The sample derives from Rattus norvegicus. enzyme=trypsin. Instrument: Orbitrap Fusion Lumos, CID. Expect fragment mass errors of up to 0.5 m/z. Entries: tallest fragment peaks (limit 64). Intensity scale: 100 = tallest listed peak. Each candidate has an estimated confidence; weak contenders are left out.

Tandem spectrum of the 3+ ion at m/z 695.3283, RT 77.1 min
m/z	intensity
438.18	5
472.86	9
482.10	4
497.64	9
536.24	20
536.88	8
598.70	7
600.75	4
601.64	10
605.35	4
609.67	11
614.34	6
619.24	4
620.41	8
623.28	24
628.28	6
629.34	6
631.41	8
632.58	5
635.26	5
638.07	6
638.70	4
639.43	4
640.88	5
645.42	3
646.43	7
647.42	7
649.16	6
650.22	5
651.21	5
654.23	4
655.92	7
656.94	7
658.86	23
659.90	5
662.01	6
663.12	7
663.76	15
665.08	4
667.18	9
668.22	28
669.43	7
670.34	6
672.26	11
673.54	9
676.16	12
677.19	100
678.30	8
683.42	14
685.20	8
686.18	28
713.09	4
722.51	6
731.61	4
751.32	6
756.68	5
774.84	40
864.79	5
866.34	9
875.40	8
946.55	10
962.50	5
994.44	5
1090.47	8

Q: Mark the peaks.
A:
m/z 774.84: b12(2+)
m/z 623.28: y5
m/z 536.24: y4
m/z 609.67: b9(2+)
m/z 946.55: b15-18(2+)
m/z 667.18: b10(2+)
m/z 866.34: y7
m/z 497.64: y8(2+)
m/z 536.88: b8-18(2+)
m/z 1090.47: b8
m/z 875.40: b6
m/z 655.92: y11(2+)
m/z 751.32: y6
m/z 994.44: y8
m/z 962.50: b7

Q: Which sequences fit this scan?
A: [TMT6plex]-AQETDTSQQDQSPTYR
Reliability: firm